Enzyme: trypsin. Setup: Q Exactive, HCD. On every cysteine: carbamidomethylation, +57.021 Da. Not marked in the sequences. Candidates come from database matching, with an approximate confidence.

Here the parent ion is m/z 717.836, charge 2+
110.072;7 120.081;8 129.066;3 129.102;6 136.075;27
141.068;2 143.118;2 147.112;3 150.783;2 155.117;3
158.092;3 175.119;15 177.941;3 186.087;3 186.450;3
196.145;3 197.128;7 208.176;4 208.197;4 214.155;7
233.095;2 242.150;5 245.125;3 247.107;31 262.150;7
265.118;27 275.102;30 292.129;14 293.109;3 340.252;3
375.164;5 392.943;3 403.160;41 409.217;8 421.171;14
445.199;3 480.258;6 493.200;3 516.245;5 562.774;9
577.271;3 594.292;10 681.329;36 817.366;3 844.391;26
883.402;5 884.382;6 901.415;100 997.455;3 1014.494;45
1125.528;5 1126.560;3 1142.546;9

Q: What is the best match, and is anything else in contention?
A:
1. EYQLGYSNAFSR (confidence 0.99)

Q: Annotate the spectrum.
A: y8 at 901.42, y9 at 1014.49, b3-H2O at 403.16, y6 at 681.33, b2-H2O at 275.10, imm. Y at 136.08, a2 at 265.12, y7 at 844.39, y1 at 175.12, YQ internal at 292.13, b3 at 421.17, y5 at 594.29, y10 at 1142.55, y10-H2O 2+ at 562.77, imm. F at 120.08, y3 at 409.22, QL-CO internal at 214.16, y2 at 262.15, y4 at 480.26, y8-NH3 at 884.38, y8-H2O at 883.40, b4-H2O at 516.25, y10-NH3 at 1125.53, QL internal at 242.15, y1-NH3 at 158.09, b2 at 293.11, NA internal at 186.09, y5-NH3 at 577.27, y9-NH3 at 997.46, y2-NH3 at 245.13

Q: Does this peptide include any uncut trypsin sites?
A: Missed cleavages: none.

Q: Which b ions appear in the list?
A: b2 and b3.

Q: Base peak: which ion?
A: m/z 901.415 is assigned as y8, that is, the last 8 residues (GYSNAFSR), charge 1+.